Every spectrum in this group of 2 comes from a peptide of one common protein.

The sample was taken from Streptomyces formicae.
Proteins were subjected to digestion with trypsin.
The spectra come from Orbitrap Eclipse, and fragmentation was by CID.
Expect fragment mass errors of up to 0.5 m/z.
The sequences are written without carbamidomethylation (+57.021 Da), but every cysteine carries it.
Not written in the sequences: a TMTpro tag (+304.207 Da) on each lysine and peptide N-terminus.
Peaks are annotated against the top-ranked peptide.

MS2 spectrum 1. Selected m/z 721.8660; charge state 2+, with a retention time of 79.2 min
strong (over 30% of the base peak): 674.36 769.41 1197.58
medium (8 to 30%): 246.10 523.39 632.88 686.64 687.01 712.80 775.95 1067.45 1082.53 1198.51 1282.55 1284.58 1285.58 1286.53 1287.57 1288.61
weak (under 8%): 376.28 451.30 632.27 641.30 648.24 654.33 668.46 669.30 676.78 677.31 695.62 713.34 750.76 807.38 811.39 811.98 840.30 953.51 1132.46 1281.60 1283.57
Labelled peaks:
246.10,y2
674.36,y6
1067.45,y9
376.28,b1
523.39,b2
654.33,b3
769.41,b4
840.30,b5
953.51,b6
1082.53,b7
1197.58,b8
712.80,p-18(2+)
1198.51,b8 isotope
Peptide candidates:
1. AFMDAIEDAR (0.99)

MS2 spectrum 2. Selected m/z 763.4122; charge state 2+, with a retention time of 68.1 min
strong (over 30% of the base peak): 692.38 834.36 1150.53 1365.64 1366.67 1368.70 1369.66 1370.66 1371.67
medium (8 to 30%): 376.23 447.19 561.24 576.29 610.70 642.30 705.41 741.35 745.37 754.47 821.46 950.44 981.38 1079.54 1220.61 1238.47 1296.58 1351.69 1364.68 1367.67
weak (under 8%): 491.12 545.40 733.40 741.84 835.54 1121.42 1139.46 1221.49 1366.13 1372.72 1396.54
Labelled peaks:
545.40,y5
692.38,y6
821.46,y7
950.44,y8
1079.54,y9
1150.53,y10
376.23,b1
447.19,b2
576.29,b3
705.41,b4
834.36,b5
981.38,b6
1139.46,b8
1238.47,b9
1351.69,b10
1121.42,b8-18
1220.61,b9-18
754.47,p-18(2+)
835.54,b5 isotope
1221.49,b9-18 isotope
Peptide candidates:
1. AAEEEFGTVLR (0.99)

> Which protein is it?
Adenosine deaminase (KY5_5817, A0A291QHB6).

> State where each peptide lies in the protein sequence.
AFMDAIEDAR (125-134), AAEEEFGTVLR (136-146).

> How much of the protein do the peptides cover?
21 of the 354 residues, or 6%.